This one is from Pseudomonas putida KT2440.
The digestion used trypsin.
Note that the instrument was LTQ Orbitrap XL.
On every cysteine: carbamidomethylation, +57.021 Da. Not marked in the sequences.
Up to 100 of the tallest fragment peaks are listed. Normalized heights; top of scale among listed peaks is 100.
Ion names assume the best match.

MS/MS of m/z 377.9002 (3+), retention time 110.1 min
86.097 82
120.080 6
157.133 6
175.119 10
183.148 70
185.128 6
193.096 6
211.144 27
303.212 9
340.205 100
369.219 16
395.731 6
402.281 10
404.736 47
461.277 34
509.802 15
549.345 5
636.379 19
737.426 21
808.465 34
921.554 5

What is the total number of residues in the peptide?
Its length is 10 residues.

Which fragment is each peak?
340.205 y9+++
86.097 imm(L/I)
183.148 a2+
404.736 y7++
808.465 y7+
461.277 y8++
211.144 b2+
737.426 y6+
636.379 y5+
369.219 y6++
509.802 y9++
175.119 y1+
402.281 y3+
303.212 y2+
120.080 imm(F)
185.128 LA internal
157.133 LA-CO internal
395.731 y7-H2O++
549.345 y4+
921.554 y8+

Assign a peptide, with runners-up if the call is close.
1) LPLATSFVKR (confidence 99%)